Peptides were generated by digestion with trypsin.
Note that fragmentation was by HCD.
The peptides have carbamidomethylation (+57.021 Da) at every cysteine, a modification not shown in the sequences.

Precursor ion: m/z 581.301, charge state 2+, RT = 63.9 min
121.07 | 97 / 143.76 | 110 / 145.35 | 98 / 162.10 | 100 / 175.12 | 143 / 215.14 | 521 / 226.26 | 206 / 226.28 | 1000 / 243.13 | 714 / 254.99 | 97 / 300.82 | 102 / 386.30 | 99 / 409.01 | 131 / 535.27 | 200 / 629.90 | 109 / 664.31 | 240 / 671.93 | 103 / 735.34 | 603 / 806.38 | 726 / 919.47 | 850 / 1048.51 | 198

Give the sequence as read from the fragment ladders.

The uncharged mass of the precursor at m/z 581.301 (2+) is 1160.587 Da.

The y ladder begins at 19.018 (water plus a proton) and is read from the C-terminus:
y1 175.12: +156.10 = R
y(n) 535.27: +360.15 = residues left unassigned
y(n) 664.31: +129.04 = E
y(n) 735.34: +71.03 = A
y(n) 806.38: +71.04 = A
y(n) 919.47: +113.09 = L/I
y(n) 1048.51: +129.04 = E
Last y ion to whole peptide (MH+): 113.08 = L/I

Together the steps give LELAAE(360.15 Da)R, with each open stretch written as its mass. I and L are not distinguished.

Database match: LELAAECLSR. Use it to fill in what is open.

C[Carbamidomethyl]LS accounts for the 360.15 gap (calc. 360.147).
Total: 1160.586 Da calculated, 1160.587 Da from the precursor.

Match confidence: near certain
Identified fragments: y1 (175.12); a2 (215.14); b2 (243.13); y4 (535.27); y5 (664.31); y6 (735.34); y7 (806.38); y8 (919.47); y9 (1048.51)